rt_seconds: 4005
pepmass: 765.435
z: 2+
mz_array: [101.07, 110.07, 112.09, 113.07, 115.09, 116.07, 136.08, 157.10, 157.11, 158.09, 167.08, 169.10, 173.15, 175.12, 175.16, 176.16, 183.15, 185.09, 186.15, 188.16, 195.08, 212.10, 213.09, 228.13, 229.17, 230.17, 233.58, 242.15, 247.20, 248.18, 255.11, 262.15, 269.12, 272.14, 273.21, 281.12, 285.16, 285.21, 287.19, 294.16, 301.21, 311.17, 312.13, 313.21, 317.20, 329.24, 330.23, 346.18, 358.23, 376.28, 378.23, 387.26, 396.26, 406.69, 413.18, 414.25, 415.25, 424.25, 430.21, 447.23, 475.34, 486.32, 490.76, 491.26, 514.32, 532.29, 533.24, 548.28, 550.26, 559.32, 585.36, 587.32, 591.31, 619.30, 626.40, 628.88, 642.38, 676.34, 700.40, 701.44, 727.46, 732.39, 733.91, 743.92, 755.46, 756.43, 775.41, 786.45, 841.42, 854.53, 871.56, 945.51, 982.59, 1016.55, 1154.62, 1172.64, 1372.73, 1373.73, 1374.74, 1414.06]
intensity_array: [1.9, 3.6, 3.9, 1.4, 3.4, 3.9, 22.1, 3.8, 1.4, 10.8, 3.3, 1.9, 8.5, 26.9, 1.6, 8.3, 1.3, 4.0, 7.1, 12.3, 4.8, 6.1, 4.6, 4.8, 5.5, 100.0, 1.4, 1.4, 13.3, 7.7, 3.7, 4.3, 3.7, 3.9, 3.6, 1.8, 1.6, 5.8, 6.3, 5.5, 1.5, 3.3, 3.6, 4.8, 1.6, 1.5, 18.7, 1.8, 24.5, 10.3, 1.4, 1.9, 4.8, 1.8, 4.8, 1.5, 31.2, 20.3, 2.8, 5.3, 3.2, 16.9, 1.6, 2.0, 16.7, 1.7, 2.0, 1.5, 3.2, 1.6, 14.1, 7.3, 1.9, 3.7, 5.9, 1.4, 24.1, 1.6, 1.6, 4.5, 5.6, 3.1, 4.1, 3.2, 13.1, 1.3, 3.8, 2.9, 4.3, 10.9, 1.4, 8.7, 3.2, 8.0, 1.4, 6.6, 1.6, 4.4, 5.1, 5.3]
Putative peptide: [TMT6plex]-QGVAGIVQTTGNR (very strong, 99%)
Molecular formula: C61[13C]4H113N20[15N]O21 | Calculated mass: 1528.8524 Da | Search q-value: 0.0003 | Observed mass: 1528.855 Da
Explained peaks: {"101.07": "imm(Q)", "112.09": "imm(R-NH3)", "157.11": "y1-H2O", "158.09": "y1-NH3", "175.12": "y1", "228.13": "internal GVA", "230.17": "whole tag", "242.15": "internal AGI", "272.14": "y2-NH3", "285.16": "internal GVAG", "330.23": "a1", "346.18": "y3", "358.23": "b1", "387.26": "a2", "415.25": "b2", "430.21": "y4-NH3", "447.23": "y4", "486.32": "a3", "514.32": "b3", "548.28": "y5", "585.36": "b4", "642.38": "b5", "676.34": "y6", "727.46": "a6", "755.46": "b6", "756.43": "parent-H2O^2", "775.41": "y7", "854.53": "b7", "945.51": "y9", "982.59": "b8", "1016.55": "y10", "1154.62": "y12-H2O", "1172.64": "y12"}

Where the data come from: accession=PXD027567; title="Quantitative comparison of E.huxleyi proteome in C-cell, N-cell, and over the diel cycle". This one is from Emiliania huxleyi. The peptides come from proteins digested with trypsin. Instrument: Q Exactive HF (fragmentation by HCD).